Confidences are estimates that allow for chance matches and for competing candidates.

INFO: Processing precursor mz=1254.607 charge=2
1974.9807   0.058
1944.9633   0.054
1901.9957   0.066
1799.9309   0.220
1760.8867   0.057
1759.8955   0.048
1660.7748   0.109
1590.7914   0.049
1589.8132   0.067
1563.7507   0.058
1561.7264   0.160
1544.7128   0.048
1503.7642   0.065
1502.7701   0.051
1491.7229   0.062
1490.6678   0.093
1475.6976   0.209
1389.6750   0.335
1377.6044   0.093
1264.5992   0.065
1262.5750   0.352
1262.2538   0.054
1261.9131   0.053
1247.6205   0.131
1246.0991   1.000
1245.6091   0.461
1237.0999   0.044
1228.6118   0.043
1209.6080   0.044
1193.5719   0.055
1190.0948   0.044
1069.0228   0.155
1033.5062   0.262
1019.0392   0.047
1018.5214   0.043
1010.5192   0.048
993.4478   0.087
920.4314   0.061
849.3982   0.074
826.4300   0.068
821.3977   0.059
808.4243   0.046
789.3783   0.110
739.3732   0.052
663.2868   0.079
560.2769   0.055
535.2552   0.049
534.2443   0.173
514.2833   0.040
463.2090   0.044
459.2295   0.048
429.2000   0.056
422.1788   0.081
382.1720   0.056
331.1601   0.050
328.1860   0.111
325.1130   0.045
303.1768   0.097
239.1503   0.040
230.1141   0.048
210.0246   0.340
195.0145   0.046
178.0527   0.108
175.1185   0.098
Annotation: none
Interpretation: unknown
Observed mass: 2507.199 Da

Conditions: Protein digestion was performed with trypsin. Instrument | Q Exactive.